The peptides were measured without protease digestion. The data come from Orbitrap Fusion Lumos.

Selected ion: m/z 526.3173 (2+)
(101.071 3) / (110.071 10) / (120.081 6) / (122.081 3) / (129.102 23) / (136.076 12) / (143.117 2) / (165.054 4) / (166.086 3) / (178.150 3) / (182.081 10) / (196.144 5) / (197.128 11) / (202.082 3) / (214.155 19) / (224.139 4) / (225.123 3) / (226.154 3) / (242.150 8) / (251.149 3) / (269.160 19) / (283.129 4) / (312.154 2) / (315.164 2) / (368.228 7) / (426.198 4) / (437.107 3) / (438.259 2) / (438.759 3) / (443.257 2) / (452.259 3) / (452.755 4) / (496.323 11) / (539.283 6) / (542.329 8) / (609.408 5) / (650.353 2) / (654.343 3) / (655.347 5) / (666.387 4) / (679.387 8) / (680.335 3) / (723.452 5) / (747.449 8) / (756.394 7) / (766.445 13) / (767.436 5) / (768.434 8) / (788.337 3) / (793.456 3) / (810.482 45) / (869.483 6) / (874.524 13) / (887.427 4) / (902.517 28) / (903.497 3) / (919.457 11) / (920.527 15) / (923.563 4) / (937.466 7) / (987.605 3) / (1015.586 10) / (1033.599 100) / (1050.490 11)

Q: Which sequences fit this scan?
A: QLSNLKVHL
Posterior probability: 0.99
Also possible: none found

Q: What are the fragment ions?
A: 101.071: a1, 110.071: imm. H, 202.082: internal SN, 214.155: a2, 224.139: b2-H2O, 225.123: b2-NH3, 242.150: b2, 251.149: y2-H2O, 269.160: y2, 312.154: b3-NH3, 315.164: internal LSN, 368.228: y3, 426.198: b4-NH3, 443.257: internal SNLK, 452.259: b8-NH3(2+), 496.323: y4, 539.283: b5-NH3, 609.408: y5, 666.387: b6-H2O, 723.452: y6, 766.445: b7-NH3, 793.456: y7-NH3, 810.482: y7, 902.517: b8-H2O, 903.497: b8-NH3, 920.527: b8, 923.563: y8

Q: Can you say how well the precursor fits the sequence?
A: The calculated value is m/z 526.3166, and the resulting error is +1.4 ppm.